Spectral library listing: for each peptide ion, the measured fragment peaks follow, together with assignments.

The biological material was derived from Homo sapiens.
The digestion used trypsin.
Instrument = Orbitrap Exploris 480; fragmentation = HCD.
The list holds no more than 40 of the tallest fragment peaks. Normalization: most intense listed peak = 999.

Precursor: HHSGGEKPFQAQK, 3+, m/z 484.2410
m/z 733.333 (I=44) (b7)
m/z 722.320 (I=62)
m/z 718.384 (I=276) (y6)
m/z 701.358 (I=42) (y6-NH3)
m/z 657.327 (I=40) (y12 2+)
m/z 621.332 (I=107) (y5)
m/z 605.238 (I=106) (b6)
m/z 596.272 (I=46)
m/z 588.796 (I=83) (y11 2+)
m/z 572.285 (I=39)
m/z 476.212 (I=47)
m/z 474.267 (I=58) (y4)
m/z 468.187 (I=59)
m/z 467.268 (I=63)
m/z 444.222 (I=62) (internal PFQA)
m/z 373.184 (I=107) (internal PFQ)
m/z 359.696 (I=121) (y6 2+)
m/z 346.208 (I=59) (y3)
m/z 315.109 (I=55)
m/z 314.135 (I=71)
m/z 303.121 (I=38) (b6 2+)
m/z 275.170 (I=37) (y2)
m/z 275.124 (I=314) (b2)
m/z 258.144 (I=91) (y2-NH3)
m/z 258.099 (I=152)
m/z 247.131 (I=55) (a2)
m/z 245.128 (I=62) (internal PF)
m/z 240.133 (I=116)
m/z 225.097 (I=97) (internal HS)
m/z 219.115 (I=48)
m/z 217.132 (I=92) (internal PF-CO)
m/z 210.088 (I=40)
m/z 202.108 (I=57)
m/z 200.103 (I=38) (internal QA)
m/z 175.118 (I=51)
m/z 147.112 (I=230) (y1)
m/z 130.086 (I=164) (y1-NH3)
m/z 129.101 (I=999) (y1-H2O)
m/z 120.080 (I=69) (F immonium)
m/z 110.071 (I=696) (H immonium)
P(correct): 99%

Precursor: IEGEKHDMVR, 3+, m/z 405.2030
m/z 673.359 (I=659)
m/z 657.311 (I=138) (y5)
m/z 625.293 (I=62)
m/z 612.306 (I=65)
m/z 558.333 (I=340)
m/z 550.759 (I=40) (y9 2+)
m/z 541.754 (I=58) (y9-H2O 2+)
m/z 541.269 (I=132)
m/z 539.332 (I=66)
m/z 520.253 (I=87) (y4)
m/z 518.272 (I=60)
m/z 486.237 (I=49) (y8 2+)
m/z 459.266 (I=85)
m/z 454.275 (I=65)
m/z 396.709 (I=48)
m/z 386.154 (I=88)
m/z 371.240 (I=47)
m/z 329.198 (I=50)
m/z 329.147 (I=54)
m/z 302.151 (I=39)
m/z 293.638 (I=53)
m/z 271.139 (I=65)
m/z 267.108 (I=41)
m/z 266.615 (I=71)
m/z 253.092 (I=235)
m/z 215.138 (I=47) (a2)
m/z 211.099 (I=42)
m/z 199.107 (I=55)
m/z 181.108 (I=72)
m/z 175.118 (I=167) (y1)
m/z 171.112 (I=44)
m/z 169.096 (I=45)
m/z 158.092 (I=57) (y1-NH3)
m/z 147.112 (I=49)
m/z 141.102 (I=40)
m/z 138.065 (I=38)
m/z 136.075 (I=54)
m/z 129.102 (I=236)
m/z 120.080 (I=59)
m/z 110.071 (I=999) (H immonium)
P(correct): 99%

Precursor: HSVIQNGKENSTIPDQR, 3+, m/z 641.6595
m/z 1059.506 (I=190) (y9)
m/z 930.462 (I=203) (y8)
m/z 893.954 (I=56)
m/z 817.409 (I=66)
m/z 816.418 (I=155) (y7)
m/z 753.398 (I=57)
m/z 736.367 (I=73) (b7)
m/z 729.385 (I=126) (y6)
m/z 718.341 (I=74)
m/z 713.328 (I=71)
m/z 635.988 (I=80) (parent-NH3 3+)
m/z 628.339 (I=86) (y5)
m/z 625.334 (I=69)
m/z 624.352 (I=169)
m/z 565.308 (I=78) (b5)
m/z 515.256 (I=503) (y4)
m/z 498.233 (I=80) (y4-NH3)
m/z 442.277 (I=186)
m/z 437.249 (I=67) (b4)
m/z 425.249 (I=610)
m/z 382.244 (I=121)
m/z 324.166 (I=120) (b3)
m/z 303.177 (I=812) (y2)
m/z 297.155 (I=79)
m/z 225.097 (I=284) (b2)
m/z 211.144 (I=74) (internal IP)
m/z 200.103 (I=100)
m/z 187.071 (I=86)
m/z 183.149 (I=87) (internal IP-CO)
m/z 175.118 (I=501) (y1)
m/z 159.075 (I=112)
m/z 158.092 (I=74) (y1-NH3)
m/z 157.108 (I=70) (y1-H2O)
m/z 156.076 (I=63)
m/z 147.112 (I=297)
m/z 136.075 (I=88)
m/z 130.086 (I=173)
m/z 129.102 (I=736)
m/z 120.080 (I=58)
m/z 110.071 (I=999) (H immonium)
P(correct): 99%

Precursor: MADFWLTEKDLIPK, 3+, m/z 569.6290
m/z 1219.591 (I=75)
m/z 1148.561 (I=55)
m/z 1106.502 (I=66)
m/z 1056.625 (I=63) (y9)
m/z 1035.474 (I=81)
m/z 999.543 (I=59)
m/z 943.542 (I=146) (y8)
m/z 813.465 (I=108)
m/z 700.383 (I=195)
m/z 672.388 (I=50)
m/z 596.292 (I=65)
m/z 587.301 (I=88)
m/z 585.356 (I=43) (y5)
m/z 520.217 (I=45) (internal ADFW)
m/z 486.255 (I=42) (internal EKDL)
m/z 474.218 (I=52) (internal TEKD)
m/z 472.280 (I=45) (y8 2+)
m/z 470.300 (I=71)
m/z 449.180 (I=75) (internal DFW)
m/z 334.146 (I=106)
m/z 318.110 (I=65) (b3)
m/z 244.164 (I=999) (y2)
m/z 235.106 (I=119)
m/z 226.154 (I=195) (y2-H2O)
m/z 203.083 (I=126) (b2)
m/z 177.100 (I=44)
m/z 175.117 (I=42)
m/z 175.089 (I=473) (a2)
m/z 173.128 (I=75)
m/z 159.110 (I=42)
m/z 159.091 (I=422) (W immonium)
m/z 159.075 (I=52)
m/z 158.063 (I=48)
m/z 147.112 (I=216) (y1)
m/z 136.075 (I=83)
m/z 130.086 (I=82) (y1-NH3)
m/z 130.068 (I=269)
m/z 129.102 (I=351) (y1-H2O)
m/z 120.080 (I=538) (F immonium)
m/z 110.071 (I=44)
P(correct): 99%